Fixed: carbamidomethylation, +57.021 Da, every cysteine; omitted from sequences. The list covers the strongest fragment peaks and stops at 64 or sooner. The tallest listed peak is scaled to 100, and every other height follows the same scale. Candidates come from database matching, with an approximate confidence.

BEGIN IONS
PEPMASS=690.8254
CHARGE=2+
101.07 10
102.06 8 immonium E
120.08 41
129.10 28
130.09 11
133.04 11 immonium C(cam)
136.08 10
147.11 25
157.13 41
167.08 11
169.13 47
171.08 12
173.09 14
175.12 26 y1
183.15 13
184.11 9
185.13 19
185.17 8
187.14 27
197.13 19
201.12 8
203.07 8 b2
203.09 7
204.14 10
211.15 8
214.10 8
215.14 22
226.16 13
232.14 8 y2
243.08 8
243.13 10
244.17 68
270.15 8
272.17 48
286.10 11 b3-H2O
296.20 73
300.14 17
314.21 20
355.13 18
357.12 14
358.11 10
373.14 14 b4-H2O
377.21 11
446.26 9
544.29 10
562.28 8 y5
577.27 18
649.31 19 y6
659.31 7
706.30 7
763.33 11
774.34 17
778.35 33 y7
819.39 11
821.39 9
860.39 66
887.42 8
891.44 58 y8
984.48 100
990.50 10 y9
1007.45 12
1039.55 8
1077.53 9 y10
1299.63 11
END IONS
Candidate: DSTSVLESCGLGR
Assignment confidence: near certain
Modifications: only the fixed ones
Molecular formula: C54H93N17O23S
Calculated mass: 1379.6351 Da
Error: +0.8 ppm
Intensity explained: 18%
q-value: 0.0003
Protein: Helicase SRCAP (SRCAP, Q6ZRS2)
Species: Homo sapiens
Precursor neutral mass: 1379.636 Da
Residues the ladder does not order: D1-S2, C9-L11

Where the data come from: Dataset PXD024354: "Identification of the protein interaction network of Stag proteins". Organism: Homo sapiens. The study maps chromatin-bound STAG1 (SA1) interaction partners in HCT116 cells with and without acute auxin-induced RAD21 (cohesin) degradation. SA1 immunoprecipitations from untreated, auxin-treated, control siRNA and SA1 siRNA cells, plus IgG mock pulldowns, were compared by label-free quantification in three biological replicates. Sample conditions: strain: HCT116 RAD21-mAID-mClover OsTIR1; material: chromatin-bound protein immunoprecipitate. Enzymatic digestion was performed using trypsin. Run on Q Exactive. Where isotope peaks gave a fragment's charge, it was converted to its singly charged m/z.